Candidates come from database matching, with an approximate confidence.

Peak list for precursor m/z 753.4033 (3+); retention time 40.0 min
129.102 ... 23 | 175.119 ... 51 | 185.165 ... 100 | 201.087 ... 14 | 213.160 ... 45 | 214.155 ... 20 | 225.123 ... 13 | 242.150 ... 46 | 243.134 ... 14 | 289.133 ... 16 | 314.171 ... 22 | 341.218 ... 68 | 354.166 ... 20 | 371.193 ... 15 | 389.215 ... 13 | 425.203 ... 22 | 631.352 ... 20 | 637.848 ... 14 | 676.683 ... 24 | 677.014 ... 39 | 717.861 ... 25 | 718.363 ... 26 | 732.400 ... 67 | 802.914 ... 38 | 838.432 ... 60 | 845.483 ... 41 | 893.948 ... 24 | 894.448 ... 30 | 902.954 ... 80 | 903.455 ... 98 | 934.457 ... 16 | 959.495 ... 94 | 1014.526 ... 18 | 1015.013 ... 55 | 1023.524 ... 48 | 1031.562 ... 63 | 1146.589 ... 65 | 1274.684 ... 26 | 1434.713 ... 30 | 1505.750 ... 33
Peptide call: VLQLEAVAC[Carbamidomethyl]KDWLTNKVDR - 99%
Modified residues: carbamidomethylation on C9 | Backbone bonds with an ion: 15 of 18 | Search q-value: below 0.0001 | From protein: Phosphoribosylformylglycinamidine synthase (purL, A0A2G8IAN7) | Residues: 592-610
Ions assigned:
* 175.119 = y1
* 185.165 = a2
* 201.087 = int(EA)
* 213.160 = b2
* 214.155 = int(LQ-CO)
* 225.123 = int(LE-H2O)
* 242.150 = int(LQ)
* 243.134 = int(LE)
* 289.133 = int(C[Carbamidomethyl]K)
* 314.171 = int(LEA)
* 341.218 = b3
* 371.193 = int(QLE)
* 389.215 = y3
* 631.352 = y5
* 637.848 = y10++
* 717.861 = y11++
* 718.363 = y11++ isotope
* 732.400 = y6
* 802.914 = y13++
* 838.432 = y14++
* 845.483 = y7
* 893.948 = y15-H2O++
* 894.448 = y15-NH3++
* 902.954 = y15++
* 903.455 = y15++ isotope
* 959.495 = y16++
* 1015.013 = y17-NH3++
* 1023.524 = y17++
* 1031.562 = y8
* 1146.589 = y9
* 1274.684 = y10
* 1434.713 = y11
* 1505.750 = y12

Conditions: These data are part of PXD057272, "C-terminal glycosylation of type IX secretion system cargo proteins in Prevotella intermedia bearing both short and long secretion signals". Sample from Prevotella intermedia ATCC 25611 = DSM 20706. The sample: strain: ATCC 25611; medium: brain-heart infusion and tryptic soy broth with hemin, vitamin K and cysteine; time: 24 h growth. enzyme=trypsin. The instrument used was Orbitrap Fusion Lumos.